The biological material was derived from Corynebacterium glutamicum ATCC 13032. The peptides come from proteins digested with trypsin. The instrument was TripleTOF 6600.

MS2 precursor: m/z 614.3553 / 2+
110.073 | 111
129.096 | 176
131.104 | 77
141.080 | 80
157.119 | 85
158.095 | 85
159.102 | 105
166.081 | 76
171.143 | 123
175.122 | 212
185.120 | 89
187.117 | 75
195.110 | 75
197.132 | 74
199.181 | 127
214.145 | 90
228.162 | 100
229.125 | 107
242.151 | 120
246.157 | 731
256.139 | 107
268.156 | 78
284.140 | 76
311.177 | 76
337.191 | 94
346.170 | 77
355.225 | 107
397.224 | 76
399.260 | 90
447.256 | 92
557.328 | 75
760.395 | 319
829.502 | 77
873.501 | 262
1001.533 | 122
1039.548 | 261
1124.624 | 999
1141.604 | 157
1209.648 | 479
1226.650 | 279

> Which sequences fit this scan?
ILQLSNVVDAR - near certain, 99%

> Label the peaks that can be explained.
ion	m/z
y1-NH3	158.10
y1	175.12
a2	199.18
y2-NH3	229.13
y2	246.16
y6++	337.19
y7	760.40
y9	1001.53

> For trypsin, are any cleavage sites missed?
None were missed.

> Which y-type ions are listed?
y1, y2, y6, y7 and y9.

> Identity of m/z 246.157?
The signal at m/z 246.157 corresponds to y2, namely the last 2 residues (AR), charge 1+.